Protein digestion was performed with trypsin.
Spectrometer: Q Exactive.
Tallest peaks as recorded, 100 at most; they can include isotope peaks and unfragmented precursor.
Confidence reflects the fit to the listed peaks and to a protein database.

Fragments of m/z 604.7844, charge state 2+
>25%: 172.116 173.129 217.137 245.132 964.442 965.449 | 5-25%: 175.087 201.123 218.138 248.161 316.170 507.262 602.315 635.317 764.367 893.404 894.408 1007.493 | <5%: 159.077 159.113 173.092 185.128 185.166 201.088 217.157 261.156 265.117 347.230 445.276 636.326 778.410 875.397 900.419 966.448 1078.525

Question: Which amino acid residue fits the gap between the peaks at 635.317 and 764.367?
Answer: The step is 129.050; glutamate (E) has residue mass 129.043 and matches it.

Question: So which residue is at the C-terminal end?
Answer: It is lysine (K).

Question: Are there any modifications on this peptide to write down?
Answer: Yes. Modification entry: carbamidomethylation on C8.

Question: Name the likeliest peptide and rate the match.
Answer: {"MLAEEGAC[Carbamidomethyl]VTK": 0.99}

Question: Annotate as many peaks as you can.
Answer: 173.092 internal AE-CO; 173.129 internal VT-CO; 185.128 internal LA; 201.088 internal AE; 201.123 internal VT; 217.137 a2; 218.138 a2 isotope; 245.132 b2; 248.161 y2; 316.170 b3; 347.230 y3; 507.262 y4; 635.317 y6; 764.367 y7; 875.397 y8-H2O; 893.404 y8; 894.408 y8 isotope; 964.442 y9; 965.449 y9 isotope; 966.448 y9 2nd isotope

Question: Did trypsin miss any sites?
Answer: No, none.

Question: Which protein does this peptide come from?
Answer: Adenylate kinase active site lid domain-containing protein (THAPSDRAFT_31809, B8BTZ3, Thalassiosira pseudonana), residues 97 to 107 (other genes whose proteins hold it: 1).